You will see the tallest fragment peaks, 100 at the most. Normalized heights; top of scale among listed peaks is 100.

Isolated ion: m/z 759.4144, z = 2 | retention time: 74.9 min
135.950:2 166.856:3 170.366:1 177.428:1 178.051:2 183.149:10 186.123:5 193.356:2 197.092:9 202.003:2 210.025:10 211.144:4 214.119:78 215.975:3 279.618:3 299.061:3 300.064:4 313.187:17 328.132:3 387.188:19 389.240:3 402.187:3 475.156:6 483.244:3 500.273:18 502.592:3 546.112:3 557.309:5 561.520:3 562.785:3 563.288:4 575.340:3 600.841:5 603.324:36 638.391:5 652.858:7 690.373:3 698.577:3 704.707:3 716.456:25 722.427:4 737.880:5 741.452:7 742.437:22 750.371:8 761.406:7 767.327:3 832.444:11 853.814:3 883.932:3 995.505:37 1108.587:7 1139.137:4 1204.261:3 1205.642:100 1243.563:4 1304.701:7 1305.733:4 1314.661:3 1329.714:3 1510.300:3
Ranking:
1) VNVPIYAADSVLEK	0.99
PTMs: none; Calculated mass: 1516.8137 Da; Mass error: +0.4 ppm; Backbone bonds with an ion: 9 of 13; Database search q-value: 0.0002; Protein: BFN domain-containing protein (cbdbA530, A0A916KM05); Neutral mass: 1516.814 Da
Peak annotations: y3 389.24; y5 575.34; y6 690.37; y7 761.41; y8 832.44; y9 995.51; y10 1108.59; y11 1205.64; y11++ 603.32; y12 1304.70; y12++ 652.86; b2 214.12; b3 313.19; b2-NH3 197.09; a2 186.12; PI-CO internal 183.15; PI internal 211.14

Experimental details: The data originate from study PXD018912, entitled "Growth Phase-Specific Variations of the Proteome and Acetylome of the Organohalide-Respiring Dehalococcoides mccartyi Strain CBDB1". The origin of the sample is Dehalococcoides mccartyi CBDB1. Protease used: trypsin.